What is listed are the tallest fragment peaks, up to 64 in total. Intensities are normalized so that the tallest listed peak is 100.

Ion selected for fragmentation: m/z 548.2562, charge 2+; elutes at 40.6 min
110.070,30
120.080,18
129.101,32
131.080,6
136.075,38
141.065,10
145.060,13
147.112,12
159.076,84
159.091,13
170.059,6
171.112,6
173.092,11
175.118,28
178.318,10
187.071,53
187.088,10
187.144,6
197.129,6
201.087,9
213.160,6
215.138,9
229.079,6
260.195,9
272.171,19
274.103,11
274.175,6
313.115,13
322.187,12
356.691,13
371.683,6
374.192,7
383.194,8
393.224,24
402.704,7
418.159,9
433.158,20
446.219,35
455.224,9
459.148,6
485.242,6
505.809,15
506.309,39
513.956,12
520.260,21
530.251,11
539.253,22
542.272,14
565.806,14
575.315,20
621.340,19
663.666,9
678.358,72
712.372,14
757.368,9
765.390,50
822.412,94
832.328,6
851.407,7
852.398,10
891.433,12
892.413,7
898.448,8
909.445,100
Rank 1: DASGSGDLAFR 0.99
Modifications: none | Calculated monoisotopic mass: 1094.4993 Da | Intensity explained: 61% | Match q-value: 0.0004 | Neutral mass: 1094.498 Da | Residues the ladder does not order: D1-A2
Peak annotations:
110.070,30 unknown
120.080,18 F immonium
129.101,32 unknown
131.080,6 unknown
136.075,38 unknown
141.065,10 unknown
145.060,13 int. SG
147.112,12 unknown
159.076,84 a2
159.091,13 unknown
170.059,6 unknown
171.112,6 unknown
173.092,11 unknown
175.118,28 y1
178.318,10 unknown
187.071,53 b2
187.088,10 unknown
187.144,6 unknown
197.129,6 unknown
201.087,9 unknown
213.160,6 unknown
215.138,9 unknown
229.079,6 unknown
260.195,9 unknown
272.171,19 unknown
274.103,11 b3
274.175,6 unknown
313.115,13 b4-H2O
322.187,12 y2
356.691,13 unknown
371.683,6 unknown
374.192,7 y7-H2O++
383.194,8 y7++
393.224,24 y3
402.704,7 y8-H2O++
418.159,9 b5
433.158,20 unknown
446.219,35 y9-H2O++
455.224,9 y9++
459.148,6 unknown
485.242,6 unknown
505.809,15 unknown
506.309,39 y4
513.956,12 unknown
520.260,21 unknown
530.251,11 unknown
539.253,22 precursor-H2O++
542.272,14 unknown
565.806,14 unknown
575.315,20 unknown
621.340,19 y5
663.666,9 unknown
678.358,72 y6
712.372,14 unknown
757.368,9 unknown
765.390,50 y7
822.412,94 y8
832.328,6 unknown
851.407,7 unknown
852.398,10 unknown
891.433,12 y9-H2O
892.413,7 y9-NH3
898.448,8 unknown
909.445,100 y9

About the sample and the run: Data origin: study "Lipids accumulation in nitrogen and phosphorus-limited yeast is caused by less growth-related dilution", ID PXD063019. The study's record names Yarrowia lipolytica and Rhodotorula toruloides. Conditions of this sample: strain: IFO0880; material: cells; method: label-free data-dependent acquisition, Orbitrap Fusion Lumos. Digested with trypsin. Fragmented by HCD.